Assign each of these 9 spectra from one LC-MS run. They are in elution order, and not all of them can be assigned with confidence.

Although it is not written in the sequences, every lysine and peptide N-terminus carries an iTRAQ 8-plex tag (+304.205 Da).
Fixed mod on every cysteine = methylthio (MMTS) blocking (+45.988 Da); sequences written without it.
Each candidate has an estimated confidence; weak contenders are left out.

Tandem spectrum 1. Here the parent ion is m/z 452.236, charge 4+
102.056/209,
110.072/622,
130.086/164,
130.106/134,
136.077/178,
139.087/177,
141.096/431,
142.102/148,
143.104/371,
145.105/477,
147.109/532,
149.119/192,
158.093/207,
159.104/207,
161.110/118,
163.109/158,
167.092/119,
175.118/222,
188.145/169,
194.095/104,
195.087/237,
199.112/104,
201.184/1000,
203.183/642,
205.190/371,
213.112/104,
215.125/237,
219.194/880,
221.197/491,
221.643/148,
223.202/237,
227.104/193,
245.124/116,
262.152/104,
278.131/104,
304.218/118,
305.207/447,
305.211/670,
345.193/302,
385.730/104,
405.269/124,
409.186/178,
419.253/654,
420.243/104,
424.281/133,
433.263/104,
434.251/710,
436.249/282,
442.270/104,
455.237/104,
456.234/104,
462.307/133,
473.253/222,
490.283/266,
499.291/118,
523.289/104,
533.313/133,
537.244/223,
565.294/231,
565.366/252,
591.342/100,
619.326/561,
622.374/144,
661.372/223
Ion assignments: 175.118 -> y1; 262.152 -> y2; 409.186 -> y3; 537.244 -> y4; 434.251 -> b1; 661.372 -> b4; 158.093 -> y1-NH3; 245.124 -> y2-NH3; 102.056 -> immonium E; 110.072 -> immonium H; 305.211 -> cleaved tag
Sequence: EVAGHTEQLQM(ox)SR
Probability correct: 0.90

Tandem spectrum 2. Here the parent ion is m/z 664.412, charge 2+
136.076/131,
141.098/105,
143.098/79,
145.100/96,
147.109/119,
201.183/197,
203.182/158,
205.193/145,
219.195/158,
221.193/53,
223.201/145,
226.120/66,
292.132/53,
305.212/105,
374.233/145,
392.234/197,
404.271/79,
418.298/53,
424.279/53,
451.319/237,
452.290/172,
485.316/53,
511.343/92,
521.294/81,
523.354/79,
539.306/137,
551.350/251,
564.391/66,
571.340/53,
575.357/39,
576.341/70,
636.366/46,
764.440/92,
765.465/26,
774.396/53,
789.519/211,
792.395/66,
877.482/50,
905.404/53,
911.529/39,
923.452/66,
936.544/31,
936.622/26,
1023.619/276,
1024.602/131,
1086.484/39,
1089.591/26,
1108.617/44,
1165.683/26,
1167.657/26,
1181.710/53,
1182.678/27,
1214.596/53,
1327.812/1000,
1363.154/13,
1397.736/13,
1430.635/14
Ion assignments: 451.319 -> y1; 564.391 -> y2; 789.519 -> y5; 539.306 -> b2; 764.440 -> b5; 521.294 -> b2-H2O; 424.279 -> a1; 305.212 -> cleaved tag
Sequence: FSGAPLK
Probability correct: 0.70

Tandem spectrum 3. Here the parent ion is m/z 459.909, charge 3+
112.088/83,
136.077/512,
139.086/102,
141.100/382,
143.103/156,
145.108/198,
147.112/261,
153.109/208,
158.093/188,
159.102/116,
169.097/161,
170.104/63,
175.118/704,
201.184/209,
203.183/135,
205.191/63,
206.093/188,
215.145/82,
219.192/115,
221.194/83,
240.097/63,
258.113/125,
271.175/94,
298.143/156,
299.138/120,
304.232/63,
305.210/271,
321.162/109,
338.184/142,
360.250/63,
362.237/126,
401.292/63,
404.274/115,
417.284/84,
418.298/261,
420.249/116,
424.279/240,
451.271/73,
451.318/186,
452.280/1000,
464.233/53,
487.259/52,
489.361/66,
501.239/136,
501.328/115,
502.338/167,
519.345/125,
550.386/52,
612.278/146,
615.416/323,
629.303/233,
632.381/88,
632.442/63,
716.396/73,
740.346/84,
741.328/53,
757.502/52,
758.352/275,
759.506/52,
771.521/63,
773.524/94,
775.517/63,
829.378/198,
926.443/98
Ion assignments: 175.118 -> y1; 338.184 -> y2; 501.239 -> y3; 629.303 -> y4; 758.352 -> y5; 829.378 -> y6; 926.443 -> y7; 452.280 -> b1; 158.093 -> y1-NH3; 321.162 -> y2-NH3; 612.278 -> y4-NH3; 740.346 -> y5-H2O; 741.328 -> y5-NH3; 424.279 -> a1; 169.097 -> int(PA); 112.088 -> immonium R-NH3; 136.077 -> immonium Y; 305.210 -> cleaved tag
Sequence: FPAEQYYR
Probability correct: 0.99

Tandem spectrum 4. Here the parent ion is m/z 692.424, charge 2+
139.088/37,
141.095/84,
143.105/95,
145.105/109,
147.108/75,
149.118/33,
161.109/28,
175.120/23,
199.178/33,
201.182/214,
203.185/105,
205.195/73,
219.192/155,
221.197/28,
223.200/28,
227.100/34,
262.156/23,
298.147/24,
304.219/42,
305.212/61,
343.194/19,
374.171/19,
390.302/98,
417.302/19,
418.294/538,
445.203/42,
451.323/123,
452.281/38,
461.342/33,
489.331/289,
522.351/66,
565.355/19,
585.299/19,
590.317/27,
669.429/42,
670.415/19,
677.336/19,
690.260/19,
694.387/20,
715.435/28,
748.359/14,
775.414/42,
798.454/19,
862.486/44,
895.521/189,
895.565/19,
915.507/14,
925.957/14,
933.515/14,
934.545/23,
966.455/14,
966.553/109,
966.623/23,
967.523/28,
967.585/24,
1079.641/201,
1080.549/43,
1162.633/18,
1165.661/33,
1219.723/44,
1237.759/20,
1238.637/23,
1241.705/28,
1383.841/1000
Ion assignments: 451.323 -> y1; 522.351 -> y2; 669.429 -> y3; 798.454 -> y4; 895.521 -> y5; 966.553 -> y6; 418.294 -> b1; 489.331 -> b2; 715.435 -> b4; 862.486 -> b5; 915.507 -> b6-H2O; 390.302 -> a1; 461.342 -> a2; 1383.841 -> precursor; 374.171 -> int(PEF); 445.203 -> int(APEF); 305.212 -> cleaved tag
Sequence: LAPEFAK
Probability correct: 0.99

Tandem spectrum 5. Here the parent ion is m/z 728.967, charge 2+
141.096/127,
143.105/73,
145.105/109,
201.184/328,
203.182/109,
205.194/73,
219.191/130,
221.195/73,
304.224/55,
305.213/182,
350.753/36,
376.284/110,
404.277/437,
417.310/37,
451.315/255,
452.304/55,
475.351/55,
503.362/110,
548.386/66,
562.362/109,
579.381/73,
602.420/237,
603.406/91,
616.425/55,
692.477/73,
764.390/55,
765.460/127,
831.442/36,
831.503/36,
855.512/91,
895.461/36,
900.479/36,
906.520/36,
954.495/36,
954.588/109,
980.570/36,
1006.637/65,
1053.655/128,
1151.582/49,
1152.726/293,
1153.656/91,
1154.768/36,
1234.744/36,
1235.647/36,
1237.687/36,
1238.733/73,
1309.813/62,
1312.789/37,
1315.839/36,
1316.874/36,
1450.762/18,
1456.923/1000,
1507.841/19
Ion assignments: 451.315 -> y1; 579.381 -> y2; 855.512 -> y4; 954.588 -> y5; 1053.655 -> y6; 404.277 -> b1; 602.420 -> b3; 1006.637 -> b6; 376.284 -> a1; 475.351 -> a2; 1456.923 -> precursor; 305.213 -> cleaved tag
Sequence: VVVYLQK
Probability correct: 0.98

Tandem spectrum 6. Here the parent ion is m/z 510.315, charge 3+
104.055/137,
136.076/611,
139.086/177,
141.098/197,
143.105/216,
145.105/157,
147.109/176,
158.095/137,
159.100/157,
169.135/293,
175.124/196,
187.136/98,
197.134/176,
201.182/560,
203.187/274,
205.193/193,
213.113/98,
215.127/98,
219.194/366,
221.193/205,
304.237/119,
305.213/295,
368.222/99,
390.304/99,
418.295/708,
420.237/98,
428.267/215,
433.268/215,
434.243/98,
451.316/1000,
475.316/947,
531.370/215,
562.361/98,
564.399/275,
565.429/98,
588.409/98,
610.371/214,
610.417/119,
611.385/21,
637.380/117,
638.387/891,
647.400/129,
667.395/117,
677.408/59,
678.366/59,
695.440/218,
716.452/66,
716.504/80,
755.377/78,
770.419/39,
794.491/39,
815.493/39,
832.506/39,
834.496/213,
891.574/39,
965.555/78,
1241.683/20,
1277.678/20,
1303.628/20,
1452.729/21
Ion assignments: 451.316 -> y1; 564.399 -> y2; 695.440 -> y3; 418.295 -> b1; 475.316 -> b2; 834.496 -> b5; 390.304 -> a1; 104.055 -> immonium M; 136.076 -> immonium Y; 305.213 -> cleaved tag
Sequence: IGYPVMIK
Probability correct: 0.99

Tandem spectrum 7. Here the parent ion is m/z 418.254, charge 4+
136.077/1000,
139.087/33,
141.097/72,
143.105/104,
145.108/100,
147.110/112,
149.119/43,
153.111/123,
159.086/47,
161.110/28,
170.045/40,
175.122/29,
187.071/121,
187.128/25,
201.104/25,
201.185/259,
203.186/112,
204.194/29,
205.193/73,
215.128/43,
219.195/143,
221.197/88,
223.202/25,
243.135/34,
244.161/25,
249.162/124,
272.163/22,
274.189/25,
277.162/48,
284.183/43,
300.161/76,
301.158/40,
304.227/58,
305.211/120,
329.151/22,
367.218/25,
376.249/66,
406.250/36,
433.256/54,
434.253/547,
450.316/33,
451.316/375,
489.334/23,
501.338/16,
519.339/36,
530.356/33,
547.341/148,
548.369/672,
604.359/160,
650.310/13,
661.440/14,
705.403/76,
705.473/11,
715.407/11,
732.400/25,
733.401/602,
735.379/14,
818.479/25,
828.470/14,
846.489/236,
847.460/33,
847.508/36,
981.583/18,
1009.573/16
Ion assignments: 451.316 -> y1; 548.369 -> y2; 434.253 -> b1; 547.341 -> b2; 604.359 -> b3; 733.401 -> b4; 846.489 -> b5; 530.356 -> y2-H2O; 828.470 -> b5-H2O; 519.339 -> a2; 705.403 -> a4; 187.071 -> int(GE); 243.135 -> int(EL); 136.077 -> immonium Y; 305.211 -> cleaved tag
Sequence: EIGELYLPK
Probability correct: 0.99

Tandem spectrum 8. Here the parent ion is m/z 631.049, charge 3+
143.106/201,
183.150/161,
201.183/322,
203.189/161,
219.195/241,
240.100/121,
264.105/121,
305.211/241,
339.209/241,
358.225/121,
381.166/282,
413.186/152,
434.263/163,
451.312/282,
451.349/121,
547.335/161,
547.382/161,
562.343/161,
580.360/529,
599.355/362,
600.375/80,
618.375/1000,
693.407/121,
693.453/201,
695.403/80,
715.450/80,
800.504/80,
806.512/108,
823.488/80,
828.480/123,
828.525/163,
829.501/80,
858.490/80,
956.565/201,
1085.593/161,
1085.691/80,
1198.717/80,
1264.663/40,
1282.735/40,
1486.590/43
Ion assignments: 451.312 -> y1; 580.360 -> y2; 693.453 -> y3; 434.263 -> b1; 547.335 -> b2; 618.375 -> b3; 828.525 -> b5; 956.565 -> b6; 1085.593 -> b7; 1198.717 -> b8; 562.343 -> y2-H2O; 600.375 -> b3-H2O; 305.211 -> cleaved tag
Sequence: ELAPLQELIEK
Probability correct: 0.99

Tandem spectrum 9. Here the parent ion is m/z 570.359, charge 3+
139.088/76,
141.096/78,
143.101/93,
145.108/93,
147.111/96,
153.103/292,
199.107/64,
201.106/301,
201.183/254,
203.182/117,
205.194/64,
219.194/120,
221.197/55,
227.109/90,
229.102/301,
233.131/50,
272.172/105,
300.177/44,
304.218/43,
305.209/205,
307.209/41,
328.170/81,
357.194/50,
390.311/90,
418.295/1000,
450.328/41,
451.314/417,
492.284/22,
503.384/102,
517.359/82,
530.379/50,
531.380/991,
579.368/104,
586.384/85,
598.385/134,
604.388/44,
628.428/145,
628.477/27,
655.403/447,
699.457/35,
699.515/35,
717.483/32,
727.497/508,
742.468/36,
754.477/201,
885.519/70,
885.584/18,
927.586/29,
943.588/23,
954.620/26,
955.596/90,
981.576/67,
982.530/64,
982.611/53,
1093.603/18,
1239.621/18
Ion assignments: 451.314 -> y1; 598.385 -> y2; 655.403 -> y3; 754.477 -> y4; 885.519 -> y5; 418.295 -> b1; 531.380 -> b2; 628.428 -> b3; 727.497 -> b4; 955.596 -> b6; 503.384 -> a2; 201.106 -> int(PM-CO); 229.102 -> int(PM); 328.170 -> int(VPM); 305.209 -> cleaved tag
Sequence: LIPVPMVGFK
Probability correct: 0.99

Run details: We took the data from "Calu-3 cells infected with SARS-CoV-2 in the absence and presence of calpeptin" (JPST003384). organism=Homo sapiens. The study examines how the proteome of the human lung adenocarcinoma cell line Calu-3 changes on SARS-CoV-2 infection. Infection was done with and without calpeptin, a cysteine protease inhibitor that acts on the viral protease Mpro and on host cathepsin L and calpain. Each sample was fractionated, apparently by cation exchange, and the fractions were analysed by LC-MS/MS. Cell lysate proteins digested and fractionated (apparently cation exchange, CEX fractions); 85 min LC gradient on a TripleTOF 5600. Sample conditions: strain: Calu-3; material: cells. The digest was prepared with trypsin. Spectra were acquired on TripleTOF 5600.